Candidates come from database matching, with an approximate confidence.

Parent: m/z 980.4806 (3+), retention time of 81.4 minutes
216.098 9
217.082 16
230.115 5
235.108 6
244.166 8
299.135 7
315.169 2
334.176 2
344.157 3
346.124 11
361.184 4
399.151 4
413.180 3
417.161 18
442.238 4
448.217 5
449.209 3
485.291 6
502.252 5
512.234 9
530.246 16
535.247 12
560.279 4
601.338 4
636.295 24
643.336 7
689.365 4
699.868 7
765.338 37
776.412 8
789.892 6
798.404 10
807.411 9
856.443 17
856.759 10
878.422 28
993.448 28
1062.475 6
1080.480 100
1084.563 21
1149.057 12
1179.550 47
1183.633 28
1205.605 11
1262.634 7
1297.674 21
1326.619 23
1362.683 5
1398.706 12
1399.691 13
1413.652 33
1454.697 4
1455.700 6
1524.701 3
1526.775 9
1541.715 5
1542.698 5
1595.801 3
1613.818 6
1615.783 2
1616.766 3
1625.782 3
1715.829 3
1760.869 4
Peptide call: SEEALIGRLDVNTQSFVSDIETSSGER
Estimated confidence: firm
Mods: none
Elemental formula: C122H199N35O49
Calculated monoisotopic mass: 2938.4156 Da
Matched intensity: 81%
Bonds covered: 20 of 26
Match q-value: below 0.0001
Assignments:
- 361.184: y3
- 448.217: y4
- 535.247: y5
- 636.295: y6
- 765.338: y7
- 878.422: y8
- 993.448: y9
- 1080.480: y10
- 1179.550: y11
- 1326.619: y12
- 1413.652: y13
- 1541.715: y14
- 1149.057: y21^2
- 1205.605: y22^2
- 217.082: b2
- 346.124: b3
- 417.161: b4
- 530.246: b5
- 643.336: b6
- 1084.563: b10
- 1183.633: b11
- 1297.674: b12
- 699.868: b13^2
- 1526.775: b14
- 1613.818: b15
- 807.411: b15^2
- 1760.869: b16
- 344.157: y3-NH3
- 216.098: y4-NH3^2
- 1062.475: y10-H2O
- 399.151: b4-H2O
- 512.234: b5-H2O
- 1595.801: b15-H2O
- 798.404: b15-H2O^2
- 502.252: a5
- 230.115: internal TQ
- 235.108: internal SF
- 315.169: internal VNT
- 334.176: internal SFV
- 442.238: internal GRLD

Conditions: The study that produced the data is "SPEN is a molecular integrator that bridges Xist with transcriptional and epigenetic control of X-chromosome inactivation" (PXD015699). organism=Mus musculus. Conditions of this sample: material: nuclear extract; extract: GFP-trap immunoprecipitate. Digestion was done with trypsin. MS instrument: Q Exactive HF-X | fragmentation: HCD.